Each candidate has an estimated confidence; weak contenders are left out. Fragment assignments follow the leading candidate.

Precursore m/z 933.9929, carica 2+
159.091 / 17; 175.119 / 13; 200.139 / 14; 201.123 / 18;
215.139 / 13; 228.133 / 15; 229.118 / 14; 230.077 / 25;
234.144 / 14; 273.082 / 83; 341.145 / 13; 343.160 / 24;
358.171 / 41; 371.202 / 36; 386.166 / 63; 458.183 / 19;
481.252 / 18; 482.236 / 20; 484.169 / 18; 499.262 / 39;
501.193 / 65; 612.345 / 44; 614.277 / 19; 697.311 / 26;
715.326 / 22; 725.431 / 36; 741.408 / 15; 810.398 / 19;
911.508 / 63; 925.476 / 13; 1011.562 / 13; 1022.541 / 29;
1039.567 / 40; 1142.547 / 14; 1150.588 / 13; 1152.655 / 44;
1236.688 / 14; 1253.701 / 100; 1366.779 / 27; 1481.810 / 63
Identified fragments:
ion	m/z
imm W	159.091
int(NI-CO)	200.139
int(ID-CO)	201.123
int(IT)	215.139
int(NI)	228.133
int(ID)	229.118
y2	234.144
b2	273.082
int(NID)	343.160
a3	358.171
y3	371.202
b3	386.166
y4-H2O	481.252
y4-NH3	482.236
b4-NH3	484.169
y4	499.262
b4	501.193
y5	612.345
b5	614.277
b6-H2O	697.311
b6	715.326
y6	725.431
y12^2	741.408
b7-H2O	810.398
y7	911.508
parent-NH3^2	925.476
y8-NH3	1022.541
y8	1039.567
b9	1142.547
y9	1152.655
y10	1253.701
y11	1366.779
y12	1481.810
Peptide candidates:
- (+43.01)-DNIDITLQWLIQHSK - 0.99
Molecular formula: C83H131N23O26 | Monoisotopic mass: 1865.9636 Da | Matched intensity: 91% | Residues whose order the peaks leave open: D1-N2, S14-K15

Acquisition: Taxonomy: Homo sapiens. Recorded for this sample: strain: NB4; material: cells; medium: RPMI-1640; method: label-free nanoLC-MS/MS, Q Exactive, Top10 HCD. The peptides result from digestion with trypsin. Note that fragmentation was by HCD.